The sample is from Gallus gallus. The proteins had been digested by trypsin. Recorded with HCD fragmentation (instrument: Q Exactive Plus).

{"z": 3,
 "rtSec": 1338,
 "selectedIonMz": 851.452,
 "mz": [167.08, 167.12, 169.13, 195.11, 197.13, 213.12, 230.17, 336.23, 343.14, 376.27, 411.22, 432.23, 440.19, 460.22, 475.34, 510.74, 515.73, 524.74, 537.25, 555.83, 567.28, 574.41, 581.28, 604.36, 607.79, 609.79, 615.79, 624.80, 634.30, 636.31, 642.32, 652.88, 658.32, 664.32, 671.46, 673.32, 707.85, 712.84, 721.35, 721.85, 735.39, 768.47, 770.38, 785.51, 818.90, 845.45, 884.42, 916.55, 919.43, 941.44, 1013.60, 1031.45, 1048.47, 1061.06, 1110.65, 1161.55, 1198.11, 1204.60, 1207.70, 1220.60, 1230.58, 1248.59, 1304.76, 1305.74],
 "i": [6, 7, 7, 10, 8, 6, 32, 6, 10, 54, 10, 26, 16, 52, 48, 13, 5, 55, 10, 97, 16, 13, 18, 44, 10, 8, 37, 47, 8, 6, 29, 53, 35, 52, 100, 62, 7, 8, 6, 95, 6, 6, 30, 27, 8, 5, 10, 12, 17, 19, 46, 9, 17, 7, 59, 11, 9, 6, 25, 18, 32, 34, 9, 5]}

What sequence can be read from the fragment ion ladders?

Precursor at m/z 851.452 and 3+, hence neutral mass 2551.334 Da.

y ladder, read from the C-terminal end, beginning with water plus a proton (19.018):
y1 376.27: +357.25 = K(+229.16)
y2 475.34: +99.07 = V
y3 574.41: +99.07 = V
y4 671.46: +97.05 = P
y5 785.51: +114.05 = N
y6 916.55: +131.04 = M
y7 1013.60: +97.05 = P
y8 1110.65: +97.05 = P
y9 1207.70: +97.05 = P
y10 1304.76: +97.06 = P
From the last y ion to the whole peptide (MH+): 1247.58 = an unread stretch

We read the b series from the N-terminus, starting from a proton (1.007):
b2 432.23: +431.22 = a gap (could be A + M, or D + S, after taking off the terminal +229.16, in either order)
b? 919.43: +487.20 = an unread stretch
b? 1048.47: +129.04 = E
b? 1161.55: +113.08 = L/I
b? 1248.59: +87.04 = S

That gives [431.22][487.20]ELSPPPPMNPVVK(+229.16); these steps do not settle the rest. Read L as L or I.

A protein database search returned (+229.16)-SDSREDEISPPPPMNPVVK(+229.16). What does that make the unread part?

431.22: (+229.16)-SD, 431.222 by calculation
487.20: SRED, 487.203 by calculation
Total: 2551.336 Da calculated, 2551.334 Da from the precursor.

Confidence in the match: almost certain
Identified fragments: [(167.12, "int PP-CO"), (169.13, "int PV-CO"), (195.11, "int PP"), (197.13, "int PV"), (230.17, "whole tag"), (336.23, "y4++"), (343.14, "int PMN"), (376.27, "y1"), (432.23, "b2"), (440.19, "int PPMN"), (460.22, "b6++"), (475.34, "y2"), (515.73, "b7-H2O++"), (524.74, "b7++"), (537.25, "int PPPMN"), (555.83, "y8++"), (574.41, "y3"), (581.28, "b8++"), (604.36, "y9++"), (615.79, "b9-H2O++"), (624.80, "b9++"), (634.30, "int PPPPMN"), (636.31, "int PPMNPV"), (652.88, "y10++"), (664.32, "b10-H2O++"), (671.46, "y4"), (673.32, "b10++"), (712.84, "b11-H2O++"), (721.85, "b11++"), (768.47, "y5-NH3"), (770.38, "b12++"), (785.51, "y5"), (818.90, "b13++"), (845.45, "precursor-H2O+++"), (884.42, "b14++"), (916.55, "y6"), (919.43, "b6"), (941.44, "b15++"), (1013.60, "y7"), (1031.45, "b7-NH3"), (1048.47, "b7"), (1061.06, "y17++"), (1110.65, "y8"), (1161.55, "b8"), (1207.70, "y9"), (1220.60, "a9"), (1230.58, "b9-H2O"), (1248.59, "b9"), (1304.76, "y10")]